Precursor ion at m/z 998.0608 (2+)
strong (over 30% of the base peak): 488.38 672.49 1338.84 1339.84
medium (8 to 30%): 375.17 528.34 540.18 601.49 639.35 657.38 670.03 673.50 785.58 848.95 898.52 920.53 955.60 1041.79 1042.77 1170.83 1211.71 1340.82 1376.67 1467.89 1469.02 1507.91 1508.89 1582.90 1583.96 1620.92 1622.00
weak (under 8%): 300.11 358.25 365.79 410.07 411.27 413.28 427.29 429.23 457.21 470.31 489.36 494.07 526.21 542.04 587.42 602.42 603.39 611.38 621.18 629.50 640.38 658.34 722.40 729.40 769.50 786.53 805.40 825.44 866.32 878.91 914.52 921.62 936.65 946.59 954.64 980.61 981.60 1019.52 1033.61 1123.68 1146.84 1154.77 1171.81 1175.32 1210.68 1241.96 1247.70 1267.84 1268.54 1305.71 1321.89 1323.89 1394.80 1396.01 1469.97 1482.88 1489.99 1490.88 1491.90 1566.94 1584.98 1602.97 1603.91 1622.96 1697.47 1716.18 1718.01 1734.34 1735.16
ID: VTVLDEPAEQQLALLLSR (near certain, 99%)
Mods: none
Theoretical neutral mass: 1994.1048 Da
Explained intensity: 66%
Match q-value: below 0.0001
Protein match: Arginine--tRNA ligase (argS, A0A9X5LTM4)
Location: 493-510
Neutral mass: 1994.107 Da
Peaks accounted for: 300.11 (b(3)), 358.25 (y(3)-NH3), 375.17 (y(3)), 413.28 (b(4)), 470.31 (y(4)-H2O), 488.38 (y(4)), 489.36 (y(4) M+1), 528.34 (b(5)), 601.49 (y(5)), 602.42 (y(5) M+1), 629.50 (a(6)), 639.35 (b(6)-H2O), 657.38 (b(6)), 658.34 (b(6) M+1), 670.03 (y(12)²⁺), 672.49 (y(6)), 673.50 (y(6) M+1), 785.58 (y(7)), 786.53 (y(7) M+1), 825.44 (b(8)), 848.95 (y(15)²⁺), 954.64 (b(9)), 1041.79 (y(9)), 1170.83 (y(10)), 1171.81 (y(10) M+1), 1210.68 (b(11)), 1305.71 (b(12)-H2O), 1321.89 (y(12)-NH3), 1323.89 (b(12)), 1338.84 (y(12)), 1339.84 (y(12) M+1), 1376.67 (b(13)-H2O), 1394.80 (b(13)), 1467.89 (y(13)), 1469.02 (y(13) M+1), 1490.88 (b(14)-NH3), 1491.90 (b(14)-NH3 M+1), 1507.91 (b(14)), 1508.89 (b(14) M+1), 1582.90 (y(14)), 1602.97 (b(15)-H2O), 1620.92 (b(15)), 1622.00 (b(15) M+1)

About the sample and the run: In terms of species, the sample is from Cutibacterium granulosum DSM 20700. Protease: trypsin. The mass spectrometer used was Orbitrap Fusion Lumos, with CID as the fragmentation method. MS2 resolution: low (0.5 m/z tolerance).